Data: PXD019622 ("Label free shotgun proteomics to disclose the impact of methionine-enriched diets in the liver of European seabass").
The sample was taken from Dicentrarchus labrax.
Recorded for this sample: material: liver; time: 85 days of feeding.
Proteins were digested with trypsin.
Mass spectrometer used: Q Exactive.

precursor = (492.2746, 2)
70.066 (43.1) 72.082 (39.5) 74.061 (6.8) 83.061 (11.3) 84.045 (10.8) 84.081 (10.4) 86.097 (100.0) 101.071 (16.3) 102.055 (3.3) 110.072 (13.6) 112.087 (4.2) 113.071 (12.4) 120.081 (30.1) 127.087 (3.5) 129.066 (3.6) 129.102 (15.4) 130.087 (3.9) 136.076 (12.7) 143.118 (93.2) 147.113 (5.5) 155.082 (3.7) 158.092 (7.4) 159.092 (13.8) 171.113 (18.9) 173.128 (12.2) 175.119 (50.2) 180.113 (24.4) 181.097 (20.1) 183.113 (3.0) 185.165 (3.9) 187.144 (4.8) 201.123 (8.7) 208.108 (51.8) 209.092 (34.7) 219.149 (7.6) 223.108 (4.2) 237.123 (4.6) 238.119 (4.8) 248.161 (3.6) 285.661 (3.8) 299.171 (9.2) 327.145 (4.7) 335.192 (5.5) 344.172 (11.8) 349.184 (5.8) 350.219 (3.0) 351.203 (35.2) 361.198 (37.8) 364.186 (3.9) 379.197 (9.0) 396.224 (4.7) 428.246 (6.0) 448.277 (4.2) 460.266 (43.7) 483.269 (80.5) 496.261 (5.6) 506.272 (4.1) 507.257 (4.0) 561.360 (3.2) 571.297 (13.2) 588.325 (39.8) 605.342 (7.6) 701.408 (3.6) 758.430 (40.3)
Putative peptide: QPGLQVWR
Estimated confidence: confident
Competing matches: n/a
Calculated monoisotopic mass: 982.5348 Da
Error: -0.2 ppm
Intensity explained: 73%
Bonds covered: 7 of 7
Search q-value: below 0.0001
What each peak is: immonium P = 70.07 | immonium V = 72.08 | immonium Q-NH3 = 84.05 | immonium L/I = 86.10 | a1 = 101.07 | immonium R-NH3 = 112.09 | internal-PG-CO = 127.09 | internal-GL-CO = 143.12 | internal-PG = 155.08 | y1-NH3 = 158.09 | immonium W = 159.09 | internal-GL = 171.11 | y1 = 175.12 | b2-H2O = 208.11 | b2-NH3 = 209.09 | internal-GLQ = 299.17 | y2-NH3 = 344.17 | y2 = 361.20 | b4-NH3 = 379.20 | b4 = 396.22 | y7^2 = 428.25 | y3 = 460.27 | prec-H2O^2 = 483.27 | b5-H2O = 506.27 | b5-NH3 = 507.26 | y4-NH3 = 571.30 | y4 = 588.33 | b6-H2O = 605.34 | y5 = 701.41 | y6 = 758.43